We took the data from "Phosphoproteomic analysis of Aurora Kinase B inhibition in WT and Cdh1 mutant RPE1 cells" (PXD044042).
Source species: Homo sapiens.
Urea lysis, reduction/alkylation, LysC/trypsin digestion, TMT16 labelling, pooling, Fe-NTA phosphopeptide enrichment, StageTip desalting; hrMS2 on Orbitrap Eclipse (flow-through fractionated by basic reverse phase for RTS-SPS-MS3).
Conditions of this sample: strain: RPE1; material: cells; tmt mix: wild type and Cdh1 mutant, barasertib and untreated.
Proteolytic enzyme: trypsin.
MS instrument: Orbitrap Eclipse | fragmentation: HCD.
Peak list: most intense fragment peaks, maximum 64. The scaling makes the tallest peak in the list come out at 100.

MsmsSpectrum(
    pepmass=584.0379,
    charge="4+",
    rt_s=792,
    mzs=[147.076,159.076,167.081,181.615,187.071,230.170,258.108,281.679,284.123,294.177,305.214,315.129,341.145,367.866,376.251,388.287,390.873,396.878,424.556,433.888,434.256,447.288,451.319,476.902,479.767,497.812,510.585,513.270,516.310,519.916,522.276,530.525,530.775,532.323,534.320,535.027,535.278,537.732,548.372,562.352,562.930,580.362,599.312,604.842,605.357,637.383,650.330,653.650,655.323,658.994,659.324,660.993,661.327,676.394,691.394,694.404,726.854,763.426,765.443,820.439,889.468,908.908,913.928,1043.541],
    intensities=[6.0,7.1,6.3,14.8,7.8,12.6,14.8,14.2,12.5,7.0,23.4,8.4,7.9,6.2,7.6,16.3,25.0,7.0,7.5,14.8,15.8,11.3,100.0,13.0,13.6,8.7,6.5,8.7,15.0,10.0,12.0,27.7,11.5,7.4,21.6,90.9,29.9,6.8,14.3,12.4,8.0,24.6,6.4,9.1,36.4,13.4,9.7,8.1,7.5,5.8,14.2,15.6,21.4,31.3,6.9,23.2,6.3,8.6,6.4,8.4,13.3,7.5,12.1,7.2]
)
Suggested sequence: [TMTpro]-AASAASGS[Phospho]PGPGEGSAGGEK[TMTpro] (prob. 98%)
Molecular formula: C81[13C]14H156N23[15N]4O38P
Protein's organism: Homo sapiens
Precursor neutral mass: 2332.122 Da
Cleavage: one end was not made by the enzyme
Marked peaks: y(2)-H2O^2 at 281.679 | int PGE at 284.123 | cleaved tag at 305.214 | int AGGE at 315.129 | int GPGE at 341.145 | b(1) at 376.251 | b(2) at 447.288 | y(1) at 451.319 | b(3)-H2O at 516.310 | b(3) at 534.320 | y(2)-H2O at 562.352 | y(2) at 580.362 | b(4) at 605.357 | y(3) at 637.383 | b(5) at 676.394 | y(4) at 694.404 | b(6) at 763.426 | y(5) at 765.443 | b(7) at 820.439 | b(8)-H3PO4 at 889.468 | b(10)-H3PO4 at 1043.541